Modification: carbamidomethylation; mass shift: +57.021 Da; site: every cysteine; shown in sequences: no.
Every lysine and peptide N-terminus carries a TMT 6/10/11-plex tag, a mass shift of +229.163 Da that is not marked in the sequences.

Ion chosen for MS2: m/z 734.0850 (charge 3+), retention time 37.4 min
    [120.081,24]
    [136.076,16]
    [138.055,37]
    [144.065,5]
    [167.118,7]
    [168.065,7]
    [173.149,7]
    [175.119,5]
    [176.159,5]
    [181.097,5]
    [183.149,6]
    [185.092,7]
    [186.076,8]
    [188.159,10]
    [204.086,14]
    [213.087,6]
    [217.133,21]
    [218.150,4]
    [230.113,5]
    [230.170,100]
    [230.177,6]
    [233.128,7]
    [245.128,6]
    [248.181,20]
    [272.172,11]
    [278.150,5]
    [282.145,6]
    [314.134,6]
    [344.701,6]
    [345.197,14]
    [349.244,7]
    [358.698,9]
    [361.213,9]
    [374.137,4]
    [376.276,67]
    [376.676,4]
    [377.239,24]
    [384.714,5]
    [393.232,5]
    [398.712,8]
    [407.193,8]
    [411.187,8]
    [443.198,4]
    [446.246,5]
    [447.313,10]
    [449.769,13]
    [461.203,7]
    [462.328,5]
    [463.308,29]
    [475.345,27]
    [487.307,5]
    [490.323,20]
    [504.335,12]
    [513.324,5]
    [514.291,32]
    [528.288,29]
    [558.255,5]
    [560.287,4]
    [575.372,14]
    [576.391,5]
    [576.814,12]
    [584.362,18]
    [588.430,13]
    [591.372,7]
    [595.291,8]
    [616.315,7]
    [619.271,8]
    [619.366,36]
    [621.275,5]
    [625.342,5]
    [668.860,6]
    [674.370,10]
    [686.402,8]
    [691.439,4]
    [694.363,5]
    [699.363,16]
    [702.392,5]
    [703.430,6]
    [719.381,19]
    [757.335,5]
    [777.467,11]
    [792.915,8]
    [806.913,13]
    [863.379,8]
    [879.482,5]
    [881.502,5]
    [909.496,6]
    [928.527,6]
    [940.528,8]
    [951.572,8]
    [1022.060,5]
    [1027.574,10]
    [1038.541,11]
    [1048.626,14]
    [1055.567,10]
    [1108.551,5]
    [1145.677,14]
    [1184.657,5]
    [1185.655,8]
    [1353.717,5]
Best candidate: DTNRPLEPPSEFIVK
Confidence in the match: 0.99
Calculated monoisotopic mass: 2199.2305 Da | Explained intensity: 40% | Backbone bonds with an ion: 11 of 14 | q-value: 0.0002 | Protein match: Cadherin 11 (Cdh11, F1MAH6) | Residues: 134-148 | Species: Rattus norvegicus | Precursor neutral mass: 2199.233 Da
Fragment matches:
* 120.08 = imm(F)
* 230.17 = cleaved tag
* 282.15 = PPS internal
* 314.13 = PSE internal
* 345.20 = b1
* 358.70 = b4^2+
* 376.28 = y1
* 398.71 = b5-NH3^2+
* 411.19 = EPPS internal
* 446.25 = b2
* 461.20 = PSEF internal
* 475.35 = y2
* 528.29 = b7^2+
* 558.26 = PPSEF internal
* 560.29 = b3
* 576.81 = b8^2+
* 588.43 = y3
* 625.34 = b9^2+
* 668.86 = b10^2+
* 699.36 = b4-NH3
* 806.91 = b12^2+
* 909.50 = b6-NH3
* 928.53 = y14^2+
* 951.57 = y6
* 1027.57 = a7
* 1038.54 = b7-NH3
* 1048.63 = y7
* 1055.57 = b7
* 1145.68 = y8

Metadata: Species of origin: Rattus norvegicus. Sample conditions: material: whole brain. Cleavage enzyme: trypsin. Fragmentation was carried out by HCD, with Orbitrap Fusion as the instrument.